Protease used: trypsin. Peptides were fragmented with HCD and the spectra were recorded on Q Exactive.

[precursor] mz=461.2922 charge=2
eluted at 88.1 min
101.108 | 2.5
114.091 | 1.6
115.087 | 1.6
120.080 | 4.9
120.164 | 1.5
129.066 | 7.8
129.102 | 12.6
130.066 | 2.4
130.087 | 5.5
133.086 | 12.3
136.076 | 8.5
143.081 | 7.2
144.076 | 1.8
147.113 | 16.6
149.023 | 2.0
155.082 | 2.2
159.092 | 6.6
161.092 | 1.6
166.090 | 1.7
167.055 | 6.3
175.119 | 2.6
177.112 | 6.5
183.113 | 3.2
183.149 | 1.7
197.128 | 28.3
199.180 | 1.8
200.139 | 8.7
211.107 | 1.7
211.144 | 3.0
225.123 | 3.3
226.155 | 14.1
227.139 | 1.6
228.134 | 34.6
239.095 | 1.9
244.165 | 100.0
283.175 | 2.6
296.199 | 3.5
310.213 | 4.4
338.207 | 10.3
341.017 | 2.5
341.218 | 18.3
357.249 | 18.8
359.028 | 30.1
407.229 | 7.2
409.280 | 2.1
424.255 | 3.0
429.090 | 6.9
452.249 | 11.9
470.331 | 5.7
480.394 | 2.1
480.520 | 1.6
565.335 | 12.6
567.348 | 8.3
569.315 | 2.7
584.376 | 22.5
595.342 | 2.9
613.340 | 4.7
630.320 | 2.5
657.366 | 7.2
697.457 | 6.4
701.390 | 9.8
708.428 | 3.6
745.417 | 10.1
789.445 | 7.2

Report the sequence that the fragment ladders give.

The neutral mass calculated from the precursor m/z 461.2922 and charge 2+ is 920.570 Da.

y ions in order from the C-terminus, measured from water plus a proton (19.018):
y1 147.113: +128.095 = K
y2 244.165: +97.052 = P
y3 357.249: +113.084 = L/I
y4 470.331: +113.082 = L/I
y5 584.376: +114.045 = N
y6 697.457: +113.081 = L/I
From the end of the y ladder to the whole peptide (MH+): 224.12 = residues left unassigned

In the b series, reading runs from the N-terminus and begins at a proton (1.007):
b(n) 225.123: +224.116 = residues left unassigned
b(n) 338.207: +113.084 = L/I
b(n) 452.249: +114.042 = N
b(n) 565.335: +113.086 = L/I
The last b ion falls 338.23 short of MH+ minus water, which corresponds to residues left unassigned

These singly charged ions give only part of the sequence: <224.116>LNLLPK. I and L are not distinguished.

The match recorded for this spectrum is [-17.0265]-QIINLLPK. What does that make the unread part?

224.116: [-17.0265]-QI, 224.116 by calculation
The whole peptide comes to 920.570 Da, against 920.570 measured.

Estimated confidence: 0.99
Fragment assignments:
147.113 → y1
244.165 → y2
357.249 → y3
470.331 → y4
584.376 → y5
697.457 → y6
225.123 → b2
338.207 → b3
452.249 → b4
565.335 → b5
129.102 → y1-H2O
130.087 → y1-NH3
226.155 → y2-H2O
227.139 → y2-NH3
567.348 → y5-NH3
197.128 → a2
310.213 → a3
424.255 → a4
183.149 → internal LP-CO
200.139 → internal IN-CO
211.144 → internal LP
228.134 → internal IN
341.218 → internal IIN
101.108 → imm(K)